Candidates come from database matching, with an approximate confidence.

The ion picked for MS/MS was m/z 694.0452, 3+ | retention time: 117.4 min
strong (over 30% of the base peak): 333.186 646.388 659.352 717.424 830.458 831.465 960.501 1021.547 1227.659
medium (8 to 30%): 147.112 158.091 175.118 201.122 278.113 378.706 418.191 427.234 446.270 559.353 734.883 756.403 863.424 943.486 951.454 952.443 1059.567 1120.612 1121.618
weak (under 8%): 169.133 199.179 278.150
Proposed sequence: KGTVLCGPPPAVENASLIGTR, probability 0.99
Chemical formula: C90H154N26O28S
Calculated monoisotopic mass: 2079.1147 Da
Share of listed intensity explained: 83%
From protein: Neurocan core protein (NCAN, H9FQA9)
Residues whose order the peaks leave open: K1-G7, P10-A11, G19-T20
Labelled peaks:
| m/z | ion |
|---|---|
| 659.352 | b7 |
| 1021.547 | b11 |
| 831.465 | y8 |
| 646.388 | y6 |
| 960.501 | y9 |
| 717.424 | y7 |
| 333.186 | y3 |
| 1227.659 | y12 |
| 446.270 | y4 |
| 378.706 | b8^2 |
| 427.234 | b9^2 |
| 175.118 | y1 |
| 756.403 | b8 |
| 1121.618 | b12 isotope |
| 1120.612 | b12 |
| 1059.567 | y10 |
| 943.486 | y9-17 |
| 201.122 | internal TV |
| 559.353 | y5 |
| 158.091 | y1-17 |

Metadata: Organisms in this study: Macaca mulatta and Rattus norvegicus. Sample conditions: material: dorsolateral prefrontal cortex; time: 19.5 years of age; age group: aged, low tau phosphorylation; extract: heat-stable fraction, total lysate (unenriched). The proteins underwent trypsin digestion. Instrument used: Q Exactive.